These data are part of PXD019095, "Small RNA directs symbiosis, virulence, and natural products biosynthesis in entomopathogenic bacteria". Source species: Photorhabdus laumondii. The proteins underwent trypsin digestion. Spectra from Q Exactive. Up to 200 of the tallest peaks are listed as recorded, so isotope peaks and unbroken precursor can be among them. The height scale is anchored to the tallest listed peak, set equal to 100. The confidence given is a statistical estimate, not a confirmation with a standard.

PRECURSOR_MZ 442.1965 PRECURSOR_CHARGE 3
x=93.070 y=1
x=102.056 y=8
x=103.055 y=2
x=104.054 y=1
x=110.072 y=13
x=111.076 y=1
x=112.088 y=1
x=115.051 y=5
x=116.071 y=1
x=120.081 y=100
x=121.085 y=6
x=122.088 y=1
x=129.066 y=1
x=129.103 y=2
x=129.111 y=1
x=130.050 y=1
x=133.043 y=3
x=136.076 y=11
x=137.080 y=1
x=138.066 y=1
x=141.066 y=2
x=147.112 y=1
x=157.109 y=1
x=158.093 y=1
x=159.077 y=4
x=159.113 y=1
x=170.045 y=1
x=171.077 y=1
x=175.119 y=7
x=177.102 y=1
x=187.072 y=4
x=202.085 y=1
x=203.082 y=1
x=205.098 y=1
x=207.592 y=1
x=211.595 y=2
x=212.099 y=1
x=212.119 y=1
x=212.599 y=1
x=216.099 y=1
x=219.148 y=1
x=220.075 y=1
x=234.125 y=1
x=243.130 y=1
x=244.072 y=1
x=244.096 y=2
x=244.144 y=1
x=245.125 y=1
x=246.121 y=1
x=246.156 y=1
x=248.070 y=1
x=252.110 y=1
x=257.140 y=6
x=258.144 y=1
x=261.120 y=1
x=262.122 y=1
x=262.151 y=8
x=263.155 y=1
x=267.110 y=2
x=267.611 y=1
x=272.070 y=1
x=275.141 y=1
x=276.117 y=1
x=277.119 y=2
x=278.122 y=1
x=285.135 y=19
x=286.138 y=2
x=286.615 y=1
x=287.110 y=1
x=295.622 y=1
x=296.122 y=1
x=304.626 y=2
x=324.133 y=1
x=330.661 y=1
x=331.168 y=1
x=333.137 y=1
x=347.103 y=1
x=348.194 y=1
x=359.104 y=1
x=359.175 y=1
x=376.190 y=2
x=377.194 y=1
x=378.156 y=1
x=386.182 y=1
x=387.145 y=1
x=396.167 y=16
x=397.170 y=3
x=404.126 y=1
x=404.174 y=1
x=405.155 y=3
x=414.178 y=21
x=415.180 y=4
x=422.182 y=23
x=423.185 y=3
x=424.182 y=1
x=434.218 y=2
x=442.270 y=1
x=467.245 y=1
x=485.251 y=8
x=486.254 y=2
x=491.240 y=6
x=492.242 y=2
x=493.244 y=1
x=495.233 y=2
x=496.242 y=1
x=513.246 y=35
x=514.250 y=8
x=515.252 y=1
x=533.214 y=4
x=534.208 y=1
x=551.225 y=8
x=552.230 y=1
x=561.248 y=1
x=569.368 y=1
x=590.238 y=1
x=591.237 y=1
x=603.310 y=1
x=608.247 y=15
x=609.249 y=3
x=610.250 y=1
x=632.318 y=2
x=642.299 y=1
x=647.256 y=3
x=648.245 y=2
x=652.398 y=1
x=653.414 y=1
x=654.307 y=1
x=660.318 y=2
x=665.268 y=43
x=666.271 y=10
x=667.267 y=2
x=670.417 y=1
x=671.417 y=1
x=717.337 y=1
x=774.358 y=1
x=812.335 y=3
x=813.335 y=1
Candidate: HFEVFGGEC[Carbamidomethyl]SR
Estimated probability: 99%
Close rivals: none found
Modified residues: carbamidomethylation on C9
Theoretical neutral mass: 1323.5666 Da
Precursor mass error: +0.8 ppm
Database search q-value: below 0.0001
From protein: Glycerol dehydrogenase (GPY51_23010, A0A6L9JRX2)
Measured neutral mass: 1323.568 Da
Assignments:
mz,ion
175.119,y1
262.151,y2
422.182,y3
211.595,y3²⁺
551.225,y4
276.117,y4²⁺
608.247,y5
304.626,y5²⁺
665.268,y6
333.137,y6²⁺
812.335,y7
285.135,b2
414.178,b3
207.592,b3²⁺
513.246,b4
660.318,b5
330.661,b5²⁺
717.337,b6
359.175,b6²⁺
774.358,b7
157.109,y1-H2O
158.093,y1-NH3
244.144,y2-H2O
245.125,y2-NH3
404.174,y3-H2O
405.155,y3-NH3
203.082,y3-NH3²⁺
533.214,y4-H2O
267.110,y4-H2O²⁺
590.238,y5-H2O
295.622,y5-H2O²⁺
647.256,y6-H2O
648.245,y6-NH3
324.133,y6-H2O²⁺
396.167,b3-H2O
495.233,b4-H2O
642.299,b5-H2O
257.140,a2
386.182,a3
485.251,a4
632.318,a5
115.051,GG internal
159.077,GE-CO internal
177.102,FG-CO internal
187.072,GE internal
205.098,FG internal
220.075,C[Carbamidomethyl]S-CO internal
244.096,GGE internal
248.070,C[Carbamidomethyl]S internal
262.122,FGG internal
277.119,FE internal
347.103,GEC[Carbamidomethyl] internal
376.190,FEV internal
404.126,GGEC[Carbamidomethyl] internal
102.056,immonium E
110.072,immonium H
112.088,immonium R-NH3
120.081,immonium F
129.111,immonium R
133.043,immonium C(cam)
111.076,immonium H 13C
121.085,immonium F 13C
122.088,immonium F 13C2
212.099,y3²⁺ 13C
258.144,a2 13C
263.155,y2 13C
267.611,y4-H2O²⁺ 13C
278.122,FE internal 13C
286.138,b2 13C
296.122,y5-H2O²⁺ 13C
331.168,b5²⁺ 13C
397.170,b3-H2O 13C
415.180,b3 13C
423.185,y3 13C
424.182,y3 13C2
486.254,a4 13C
496.242,b4-H2O 13C
514.250,b4 13C
515.252,b4 13C2
534.208,y4-H2O 13C
552.230,y4 13C
591.237,y5-H2O 13C
609.249,y5 13C
610.250,y5 13C2
666.271,y6 13C
667.267,y6 13C2
813.335,y7 13C
Probable co-eluting peptide: KIIVDTYGGMAR (3+), giving y2 246.156, y3 377.194, y4 434.218, y5 491.240, b5 569.368, y6 654.307, b6 670.417